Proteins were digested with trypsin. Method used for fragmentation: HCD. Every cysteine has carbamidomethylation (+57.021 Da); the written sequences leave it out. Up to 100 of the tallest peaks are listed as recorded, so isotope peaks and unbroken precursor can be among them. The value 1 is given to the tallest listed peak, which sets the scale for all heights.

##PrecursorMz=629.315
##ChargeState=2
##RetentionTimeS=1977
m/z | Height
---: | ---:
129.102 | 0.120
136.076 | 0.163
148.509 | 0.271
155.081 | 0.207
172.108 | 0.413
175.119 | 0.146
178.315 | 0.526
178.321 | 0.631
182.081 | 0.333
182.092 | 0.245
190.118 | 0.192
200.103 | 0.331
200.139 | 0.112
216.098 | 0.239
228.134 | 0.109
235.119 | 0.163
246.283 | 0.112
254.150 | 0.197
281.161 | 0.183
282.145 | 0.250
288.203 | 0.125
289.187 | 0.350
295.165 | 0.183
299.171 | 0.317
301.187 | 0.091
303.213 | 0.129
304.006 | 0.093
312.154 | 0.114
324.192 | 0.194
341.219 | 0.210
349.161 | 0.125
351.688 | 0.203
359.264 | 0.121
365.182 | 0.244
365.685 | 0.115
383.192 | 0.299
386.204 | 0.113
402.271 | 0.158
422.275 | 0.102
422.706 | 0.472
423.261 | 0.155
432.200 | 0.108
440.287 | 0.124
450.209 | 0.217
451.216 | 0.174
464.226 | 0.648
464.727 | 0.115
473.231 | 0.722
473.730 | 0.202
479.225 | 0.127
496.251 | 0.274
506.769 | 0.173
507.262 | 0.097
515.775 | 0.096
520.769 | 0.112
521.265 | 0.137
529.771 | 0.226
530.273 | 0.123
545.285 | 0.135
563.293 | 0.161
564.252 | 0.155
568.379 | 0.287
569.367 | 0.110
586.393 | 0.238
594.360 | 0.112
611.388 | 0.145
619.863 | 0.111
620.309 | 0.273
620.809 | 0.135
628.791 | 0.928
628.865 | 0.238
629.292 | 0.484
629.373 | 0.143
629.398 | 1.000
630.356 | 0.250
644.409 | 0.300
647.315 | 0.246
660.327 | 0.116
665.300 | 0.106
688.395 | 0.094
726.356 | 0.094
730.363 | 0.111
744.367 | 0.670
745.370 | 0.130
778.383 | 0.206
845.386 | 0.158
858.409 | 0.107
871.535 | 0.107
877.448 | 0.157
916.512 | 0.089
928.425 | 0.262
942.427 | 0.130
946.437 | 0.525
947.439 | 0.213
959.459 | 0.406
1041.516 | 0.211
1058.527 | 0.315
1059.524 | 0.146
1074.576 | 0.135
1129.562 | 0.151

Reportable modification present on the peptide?
The answer is no.

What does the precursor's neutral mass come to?
The m/z less the proton mass (1.00728), all multiplied by 2, is 1256.615 Da.

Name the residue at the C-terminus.
Tyrosine [Y].

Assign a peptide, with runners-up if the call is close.
QAVTNPHNTLY - 99%

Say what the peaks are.
136.076 Y immonium, 172.108 a(2), 182.081 y(1), 182.092 b(2)-H2O, 200.103 b(2), 216.098 int(TN), 235.119 int(PH), 281.161 b(3)-H2O, 282.145 b(3)-NH3, 295.165 y(2), 299.171 b(3), 349.161 int(NPH), 383.192 b(4)-NH3, 386.204 int(AVTN), 422.706 b(8)-H2O^2, 450.209 int(TNPH), 473.231 b(9)-H2O^2, 473.730 b(9)-H2O^2 13C, 496.251 b(5)-H2O, 529.771 y(9)^2, 530.273 y(9)^2 13C, 563.293 int(PHNTL), 620.309 parent-H2O^2, 620.809 parent-H2O^2 13C, 647.315 y(5), 726.356 y(6)-H2O, 730.363 b(7)-H2O, 744.367 y(6), 745.370 y(6) 13C, 845.386 b(8)-NH3, 858.409 y(7), 942.427 y(8)-NH3, 946.437 b(9)-NH3, 947.439 b(9)-NH3 13C, 959.459 y(8), 1058.527 y(9), 1059.524 y(9) 13C, 1129.562 y(10)

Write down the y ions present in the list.
y1, y2, y5, y6, y7, y8, y9 and y10.

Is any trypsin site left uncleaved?
Missed cleavages: none.

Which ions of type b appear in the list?
b2 and b3.

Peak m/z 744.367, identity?
The m/z 744.367 peak is y(6), meaning the last 6 residues (PHNTLY), charge 1+.